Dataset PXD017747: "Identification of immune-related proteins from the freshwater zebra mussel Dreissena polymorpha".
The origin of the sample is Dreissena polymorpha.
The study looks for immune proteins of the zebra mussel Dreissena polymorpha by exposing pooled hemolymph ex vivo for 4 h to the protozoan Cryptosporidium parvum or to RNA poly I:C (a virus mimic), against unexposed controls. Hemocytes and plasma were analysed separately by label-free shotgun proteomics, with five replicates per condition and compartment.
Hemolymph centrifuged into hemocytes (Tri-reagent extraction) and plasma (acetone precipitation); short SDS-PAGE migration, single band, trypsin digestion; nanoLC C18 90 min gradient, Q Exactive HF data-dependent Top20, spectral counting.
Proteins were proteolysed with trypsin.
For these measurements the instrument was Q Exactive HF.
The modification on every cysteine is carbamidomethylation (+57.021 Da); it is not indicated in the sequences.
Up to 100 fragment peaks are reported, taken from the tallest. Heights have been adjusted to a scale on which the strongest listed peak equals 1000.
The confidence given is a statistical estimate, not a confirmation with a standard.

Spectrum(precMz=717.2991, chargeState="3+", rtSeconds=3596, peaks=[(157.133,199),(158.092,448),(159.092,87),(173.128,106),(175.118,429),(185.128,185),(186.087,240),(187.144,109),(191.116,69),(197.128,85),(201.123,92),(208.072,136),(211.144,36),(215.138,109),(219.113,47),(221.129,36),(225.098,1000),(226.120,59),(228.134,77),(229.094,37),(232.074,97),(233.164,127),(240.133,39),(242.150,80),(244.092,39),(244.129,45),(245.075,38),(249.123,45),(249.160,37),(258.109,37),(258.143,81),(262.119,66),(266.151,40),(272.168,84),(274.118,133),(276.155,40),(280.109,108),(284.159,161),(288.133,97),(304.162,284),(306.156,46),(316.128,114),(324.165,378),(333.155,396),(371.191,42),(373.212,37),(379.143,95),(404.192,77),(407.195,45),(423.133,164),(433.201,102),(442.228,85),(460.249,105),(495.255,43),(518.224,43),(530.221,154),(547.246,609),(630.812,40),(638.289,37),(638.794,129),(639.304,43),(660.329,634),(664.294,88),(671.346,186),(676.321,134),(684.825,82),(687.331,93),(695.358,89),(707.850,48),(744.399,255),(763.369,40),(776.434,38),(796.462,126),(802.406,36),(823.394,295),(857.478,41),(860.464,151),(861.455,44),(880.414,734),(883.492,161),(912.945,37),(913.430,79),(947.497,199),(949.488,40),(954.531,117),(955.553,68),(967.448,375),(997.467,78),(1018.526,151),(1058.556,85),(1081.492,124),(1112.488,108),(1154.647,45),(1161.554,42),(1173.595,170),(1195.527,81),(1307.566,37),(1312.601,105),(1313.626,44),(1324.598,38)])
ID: NAFACFDENNSGYINEER
Posterior probability: 0.99
Modifications: only the fixed ones
Formula: C90H128N26O34S
Calculated monoisotopic mass: 2148.8807 Da
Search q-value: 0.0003
Organism: Dreissena polymorpha
Measured neutral mass: 2148.875 Da
Order taken from the database: N1-A2, C5-E8
Ions assigned: y1 at 175.118; y2 at 304.162; y3 at 433.201; y4 at 547.246; y5 at 660.329; y6 at 823.394; y7 at 880.414; y8 at 967.448; y9 at 1081.492; y10 at 1195.527; b2 at 186.087; b3 at 333.155; b4 at 404.192; y4-17 at 530.221; b3-17 at 316.128; a2 at 158.092; int(FAC) at 379.143; int(CFD) at 423.133